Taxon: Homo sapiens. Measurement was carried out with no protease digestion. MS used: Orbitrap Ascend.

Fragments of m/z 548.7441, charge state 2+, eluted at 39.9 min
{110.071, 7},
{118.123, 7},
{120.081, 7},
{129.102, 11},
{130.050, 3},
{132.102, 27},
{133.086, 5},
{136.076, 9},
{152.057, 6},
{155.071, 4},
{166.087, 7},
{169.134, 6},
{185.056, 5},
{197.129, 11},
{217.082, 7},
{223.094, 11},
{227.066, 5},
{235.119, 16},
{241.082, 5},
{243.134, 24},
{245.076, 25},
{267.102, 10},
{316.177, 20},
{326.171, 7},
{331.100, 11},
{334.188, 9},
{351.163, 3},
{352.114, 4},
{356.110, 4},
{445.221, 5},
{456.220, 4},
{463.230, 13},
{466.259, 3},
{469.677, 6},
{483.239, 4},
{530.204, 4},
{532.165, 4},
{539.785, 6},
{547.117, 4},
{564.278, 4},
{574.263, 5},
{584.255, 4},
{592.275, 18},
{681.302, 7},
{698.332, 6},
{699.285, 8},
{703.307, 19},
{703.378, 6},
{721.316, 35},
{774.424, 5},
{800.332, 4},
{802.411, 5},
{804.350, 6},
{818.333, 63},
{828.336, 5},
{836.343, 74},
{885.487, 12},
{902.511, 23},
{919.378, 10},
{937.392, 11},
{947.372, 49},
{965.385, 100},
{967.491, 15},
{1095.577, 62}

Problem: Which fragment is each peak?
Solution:
132.102  y1 +L
235.119  b2 +HP
334.188  b3 +V
463.230  b4 +E
592.275  b5 +E
721.316  b6 +E
836.343  b7 +D
965.385  b8 +E
243.134  y2-H2O
316.177  b3-H2O
445.221  b4-H2O
574.263  b5-H2O
703.307  b6-H2O
818.333  b7-H2O
947.372  b8-H2O
564.278  a5
937.392  a8
169.134  int(PV-CO)
197.129  int(PV)
217.082  int(ED-CO)
227.066  int(ED-H2O)
245.076  int(ED)
326.171  int(PVE)
584.255  int(PVEEE)
699.285  int(PVEEED)
110.071  immonium H

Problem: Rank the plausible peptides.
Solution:
1) HPVEEEDEL 0.99

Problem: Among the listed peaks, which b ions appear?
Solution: b2, b3, b4, b5, b6, b7 and b8.

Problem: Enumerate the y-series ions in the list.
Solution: y1.

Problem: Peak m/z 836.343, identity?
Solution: The peak at m/z 836.343 belongs to b7, i.e. the first 7 residues (HPVEEED), charge 1+.